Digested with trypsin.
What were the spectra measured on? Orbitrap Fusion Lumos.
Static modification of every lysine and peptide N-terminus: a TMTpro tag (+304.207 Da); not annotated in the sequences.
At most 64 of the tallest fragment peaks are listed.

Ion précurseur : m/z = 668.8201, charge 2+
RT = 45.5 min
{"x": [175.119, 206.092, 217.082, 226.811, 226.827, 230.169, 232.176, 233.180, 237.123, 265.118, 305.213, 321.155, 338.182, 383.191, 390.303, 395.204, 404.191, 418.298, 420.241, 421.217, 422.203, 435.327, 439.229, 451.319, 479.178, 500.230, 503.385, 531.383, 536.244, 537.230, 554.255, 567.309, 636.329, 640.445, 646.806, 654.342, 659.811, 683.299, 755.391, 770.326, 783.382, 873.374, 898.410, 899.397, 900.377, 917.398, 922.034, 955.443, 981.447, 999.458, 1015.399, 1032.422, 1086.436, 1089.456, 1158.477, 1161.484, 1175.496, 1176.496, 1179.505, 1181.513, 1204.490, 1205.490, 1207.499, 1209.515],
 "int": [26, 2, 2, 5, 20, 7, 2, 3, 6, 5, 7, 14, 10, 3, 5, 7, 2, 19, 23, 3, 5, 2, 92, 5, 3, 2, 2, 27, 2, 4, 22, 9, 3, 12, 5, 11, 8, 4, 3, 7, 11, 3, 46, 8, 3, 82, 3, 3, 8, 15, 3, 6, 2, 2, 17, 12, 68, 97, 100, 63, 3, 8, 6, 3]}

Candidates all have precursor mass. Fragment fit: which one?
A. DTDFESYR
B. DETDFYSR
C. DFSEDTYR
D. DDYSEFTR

It's C: DFSEDTYR. Matches among the b and y ions: 8 for A, 3 for B, 13 for C and 3 for D.

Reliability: very strong
Ion assignments: 175.119 [y1]; 217.082 [int. SE]; 237.123 [int. TY-CO]; 265.118 [int. TY]; 305.213 [tag ion]; 321.155 [y2-NH3]; 338.182 [y2]; 420.241 [b1]; 421.217 [y3-H2O]; 422.203 [y3-NH3]; 439.229 [y3]; 479.178 [int. FSED]; 536.244 [y4-H2O]; 537.230 [y4-NH3]; 554.255 [y4]; 567.309 [b2]; 636.329 [b3-H2O]; 654.342 [b3]; 659.811 [parent-H2O 2+]; 683.299 [y5]; 755.391 [a4]; 770.326 [y6]; 783.382 [b4]; 898.410 [b5]; 900.377 [y7-NH3]; 917.398 [y7]; 981.447 [b6-H2O]; 999.458 [b6]